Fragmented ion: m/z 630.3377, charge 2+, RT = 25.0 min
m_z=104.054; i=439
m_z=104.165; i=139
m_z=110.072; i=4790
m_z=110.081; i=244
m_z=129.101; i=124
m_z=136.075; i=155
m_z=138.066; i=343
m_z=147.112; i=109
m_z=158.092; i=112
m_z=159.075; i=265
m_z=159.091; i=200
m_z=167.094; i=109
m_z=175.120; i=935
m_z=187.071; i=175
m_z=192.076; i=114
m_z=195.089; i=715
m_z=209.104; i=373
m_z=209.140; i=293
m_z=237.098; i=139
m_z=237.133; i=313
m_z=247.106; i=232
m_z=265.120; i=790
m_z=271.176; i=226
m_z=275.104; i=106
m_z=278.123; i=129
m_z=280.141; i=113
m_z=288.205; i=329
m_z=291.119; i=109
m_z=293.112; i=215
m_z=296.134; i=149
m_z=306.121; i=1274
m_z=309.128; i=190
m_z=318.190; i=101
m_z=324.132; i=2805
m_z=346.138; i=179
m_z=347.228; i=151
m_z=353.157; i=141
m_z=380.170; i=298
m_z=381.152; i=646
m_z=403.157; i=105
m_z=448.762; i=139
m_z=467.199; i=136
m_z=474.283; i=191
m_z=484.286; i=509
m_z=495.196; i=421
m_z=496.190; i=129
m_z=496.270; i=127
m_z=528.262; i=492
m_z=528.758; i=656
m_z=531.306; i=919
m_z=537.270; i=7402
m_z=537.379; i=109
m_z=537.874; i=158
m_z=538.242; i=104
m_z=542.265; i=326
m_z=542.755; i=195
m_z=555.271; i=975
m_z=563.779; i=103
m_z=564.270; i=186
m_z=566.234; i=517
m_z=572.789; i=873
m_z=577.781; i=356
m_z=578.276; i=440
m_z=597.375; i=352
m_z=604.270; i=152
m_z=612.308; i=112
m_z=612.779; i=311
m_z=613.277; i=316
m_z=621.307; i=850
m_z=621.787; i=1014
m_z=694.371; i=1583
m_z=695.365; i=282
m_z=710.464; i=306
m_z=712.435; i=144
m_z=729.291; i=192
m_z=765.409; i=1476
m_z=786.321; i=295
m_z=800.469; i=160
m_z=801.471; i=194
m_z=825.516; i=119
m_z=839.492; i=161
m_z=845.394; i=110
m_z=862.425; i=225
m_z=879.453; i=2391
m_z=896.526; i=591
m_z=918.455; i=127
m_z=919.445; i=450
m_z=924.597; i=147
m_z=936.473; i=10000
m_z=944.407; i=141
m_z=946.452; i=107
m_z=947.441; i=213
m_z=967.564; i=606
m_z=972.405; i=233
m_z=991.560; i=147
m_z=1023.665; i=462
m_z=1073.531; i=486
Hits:
- EYAGEILHSLK | 0.99
Modifications: none
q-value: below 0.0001
Protein's organism: Methanococcus maripaludis
Observed mass: 1258.661 Da
Residues whose order the peaks leave open: E1-Y2, S9-L10
Fragment matches:
* 147.112 = y1
* 347.228 = y3
* 484.286 = y4
* 597.375 = y5
* 710.464 = y6
* 839.492 = y7
* 896.526 = y8
* 448.762 = y8++
* 967.564 = y9
* 293.112 = b2
* 129.101 = y1-H2O
* 275.104 = b2-H2O
* 346.138 = b3-H2O
* 403.157 = b4-H2O
* 265.120 = a2
* 110.072 = Imm-H
* 136.075 = Imm-Y
Probably co-isolated: DAHGNAYGWLR, charge 2, m/z 630.30; its peaks: y1 175.120, b2 187.071, y2 288.205, b3 324.132, b4 381.152, y3 474.283, b5 495.196, y4 531.306, b6 566.234, y5 694.371, b7 729.291, y8 936.473, y9 1073.531

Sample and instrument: Organisms in this study: Nitratidesulfovibrio vulgaris str. Hildenborough and Methanococcus maripaludis S2. Sample conditions: material: whole cells; medium: CCMA medium, anaerobic, 37 °C; time: stationary phase. Protease for the digest: trypsin. Setup: Orbitrap Exploris 480, HCD.